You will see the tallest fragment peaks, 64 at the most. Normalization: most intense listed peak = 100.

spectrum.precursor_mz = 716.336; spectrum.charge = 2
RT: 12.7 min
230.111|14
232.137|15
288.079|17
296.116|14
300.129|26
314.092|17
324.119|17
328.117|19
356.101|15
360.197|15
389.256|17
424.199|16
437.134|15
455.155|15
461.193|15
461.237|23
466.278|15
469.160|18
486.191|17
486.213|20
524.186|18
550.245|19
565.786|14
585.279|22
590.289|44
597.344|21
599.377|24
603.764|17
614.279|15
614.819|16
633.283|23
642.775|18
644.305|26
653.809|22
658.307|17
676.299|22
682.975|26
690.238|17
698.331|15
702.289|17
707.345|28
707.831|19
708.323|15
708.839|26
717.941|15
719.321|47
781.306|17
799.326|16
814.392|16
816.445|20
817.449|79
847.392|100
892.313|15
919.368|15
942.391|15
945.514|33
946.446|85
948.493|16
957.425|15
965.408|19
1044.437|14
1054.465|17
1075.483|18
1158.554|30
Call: LDQEVQEETQGR (prob. 99%)
Elemental formula: C57H94N18O25
Monoisotopic mass: 1430.6638 Da
Intensity explained: 30%
Assigned peaks: y2 at 232.137, y3 at 360.197, y7^2+ at 424.199, y4 at 461.237, b4 at 486.213, b5 at 585.279, y5 at 590.289, y6-17 at 702.289, y6 at 719.321, y7 at 847.392, y8 at 946.446, b9-18 at 1054.465, y9 at 1075.483

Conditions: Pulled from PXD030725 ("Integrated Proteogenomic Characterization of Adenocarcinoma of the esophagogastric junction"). The sample was taken from Homo sapiens. Proteomic and phosphoproteomic profiling of esophagogastric junction adenocarcinoma tumors and paired normal adjacent tissues from patients. The design supports tumor versus normal adjacent tissue comparisons and comparison of proteomic subtypes among tumors. Sample conditions: material: esophagogastric junction tissue. Proteolytic enzyme: trypsin. Acquisition instrument: autoflex.